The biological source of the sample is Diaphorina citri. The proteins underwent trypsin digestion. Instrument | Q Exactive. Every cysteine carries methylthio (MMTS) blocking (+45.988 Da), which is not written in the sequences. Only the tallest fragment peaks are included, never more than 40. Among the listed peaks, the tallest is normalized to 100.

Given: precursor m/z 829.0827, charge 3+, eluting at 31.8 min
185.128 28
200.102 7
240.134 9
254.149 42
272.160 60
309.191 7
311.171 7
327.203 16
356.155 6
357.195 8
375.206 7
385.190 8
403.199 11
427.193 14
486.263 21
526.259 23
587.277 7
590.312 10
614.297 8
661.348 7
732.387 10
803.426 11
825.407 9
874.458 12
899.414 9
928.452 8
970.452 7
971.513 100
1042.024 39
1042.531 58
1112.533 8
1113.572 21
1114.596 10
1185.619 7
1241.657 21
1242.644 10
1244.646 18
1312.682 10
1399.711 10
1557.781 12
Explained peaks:
b(2): 185.128
int AGA: 200.102
int AAP: 240.134
b(3)-H2O: 254.149
b(3): 272.160
int AAAP: 311.171
int PSGGG: 356.155
a(4): 375.206
b(4)-H2O: 385.190
b(4): 403.199
int PSGGGA: 427.193
y(10)^2+: 486.263
y(5): 590.312
y(6): 661.348
y(7): 732.387
y(8): 803.426
y(9): 874.458
b(11): 928.452
y(10): 971.513
y(25)^2+: 1042.024
y(25)^2+ iso1: 1042.531
y(15): 1312.682
y(16): 1399.711
y(18): 1557.781
Putative peptide: LASMPSGGGAVSASAGAAAPAAAAEEGKK [firm]
Precursor error: -0.6 ppm
Explained intensity: 73%
Bonds covered: 12 of 28
Species: Diaphorina citri
Order not shown by the fragments: L1-A2, P5-V11, S12-A13, A15-A19, E25-K29